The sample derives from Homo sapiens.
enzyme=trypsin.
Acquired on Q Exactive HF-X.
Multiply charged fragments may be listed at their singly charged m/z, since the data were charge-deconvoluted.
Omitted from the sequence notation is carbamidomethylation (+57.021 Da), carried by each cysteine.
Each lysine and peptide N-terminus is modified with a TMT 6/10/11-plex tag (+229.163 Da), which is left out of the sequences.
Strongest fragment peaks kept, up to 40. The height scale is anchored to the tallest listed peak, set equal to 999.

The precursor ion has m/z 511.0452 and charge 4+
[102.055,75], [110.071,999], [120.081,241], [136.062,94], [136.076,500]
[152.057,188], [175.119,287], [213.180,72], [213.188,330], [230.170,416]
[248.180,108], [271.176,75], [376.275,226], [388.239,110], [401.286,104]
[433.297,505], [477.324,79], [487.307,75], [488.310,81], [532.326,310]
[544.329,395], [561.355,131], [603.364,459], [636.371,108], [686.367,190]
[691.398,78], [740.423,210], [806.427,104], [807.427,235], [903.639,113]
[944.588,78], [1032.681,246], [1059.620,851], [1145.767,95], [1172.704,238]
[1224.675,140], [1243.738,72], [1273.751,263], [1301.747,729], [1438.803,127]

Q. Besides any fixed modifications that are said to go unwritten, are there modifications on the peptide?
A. Modifications to report: none.

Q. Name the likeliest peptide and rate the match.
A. QTQKDLEHAMLLR
Confidence: very high

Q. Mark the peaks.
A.
- imm(E), 102.055
- imm(H), 110.071
- y1, 175.119
- intact tag, 230.170
- y2-NH3, 271.176
- y3, 401.286
- y4, 532.326
- y5, 603.364
- y6, 740.423
- b4, 944.588
- b5, 1059.620
- b6, 1172.704
- a7, 1273.751
- b7, 1301.747
- b8, 1438.803

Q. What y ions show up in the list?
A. y1, y3, y4, y5 and y6.

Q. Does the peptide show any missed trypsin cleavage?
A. Yes; the enzyme missed 1, after K4.

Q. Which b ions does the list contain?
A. b4, b5, b6, b7 and b8.

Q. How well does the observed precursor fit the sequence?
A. With a calculated m/z of 511.0462, the error comes to -1.9 ppm.